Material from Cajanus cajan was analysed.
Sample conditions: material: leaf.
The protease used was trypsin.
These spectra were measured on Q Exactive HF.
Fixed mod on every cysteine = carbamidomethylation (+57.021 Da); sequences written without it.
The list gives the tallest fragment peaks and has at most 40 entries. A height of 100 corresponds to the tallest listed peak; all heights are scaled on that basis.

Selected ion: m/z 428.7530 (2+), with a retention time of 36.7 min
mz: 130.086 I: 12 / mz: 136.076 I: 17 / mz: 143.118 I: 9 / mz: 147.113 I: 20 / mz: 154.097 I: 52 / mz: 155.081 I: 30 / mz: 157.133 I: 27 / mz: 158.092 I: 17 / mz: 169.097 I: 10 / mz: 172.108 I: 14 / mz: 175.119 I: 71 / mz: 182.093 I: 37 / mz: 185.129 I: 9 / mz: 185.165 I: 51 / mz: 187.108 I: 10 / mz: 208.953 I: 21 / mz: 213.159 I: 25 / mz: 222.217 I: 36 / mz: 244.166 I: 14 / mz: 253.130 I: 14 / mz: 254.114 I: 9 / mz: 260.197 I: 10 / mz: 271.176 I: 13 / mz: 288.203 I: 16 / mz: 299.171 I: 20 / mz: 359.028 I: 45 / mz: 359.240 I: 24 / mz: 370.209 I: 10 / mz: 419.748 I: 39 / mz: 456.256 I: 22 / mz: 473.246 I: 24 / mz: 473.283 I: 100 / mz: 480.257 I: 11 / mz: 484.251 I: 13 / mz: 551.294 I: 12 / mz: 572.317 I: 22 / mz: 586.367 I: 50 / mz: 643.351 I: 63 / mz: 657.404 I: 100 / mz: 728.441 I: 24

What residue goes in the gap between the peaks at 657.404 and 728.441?
Peak-to-peak difference 71.037; matches alanine (A), residue mass 71.037.

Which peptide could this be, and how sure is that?
QAAINAIR (prob. 0.99)

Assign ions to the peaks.
y4 at 473.283; y6 at 657.404; y1 at 175.119; y5 at 586.367; parent-H2O++ at 419.748; b2-H2O at 182.093; internal-AI-CO at 157.133; y3 at 359.240; y7 at 728.441; y4-NH3 at 456.256; internal-AIN at 299.171; y1-NH3 at 158.092; y2 at 288.203; a2 at 172.108; b3-H2O at 253.130; y2-NH3 at 271.176; b6-H2O at 551.294; b5-H2O at 480.257; internal-AAIN at 370.209; b3-NH3 at 254.114; internal-AI at 185.129

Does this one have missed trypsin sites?
No.

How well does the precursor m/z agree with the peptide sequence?
Calculation gives m/z 428.7536, hence an error of -1.4 ppm.

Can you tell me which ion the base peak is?
mz=473.283; ion=y4; description=the last 4 residues (NAIR), charge 1+

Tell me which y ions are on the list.
y1, y2, y3, y4, y5, y6 and y7.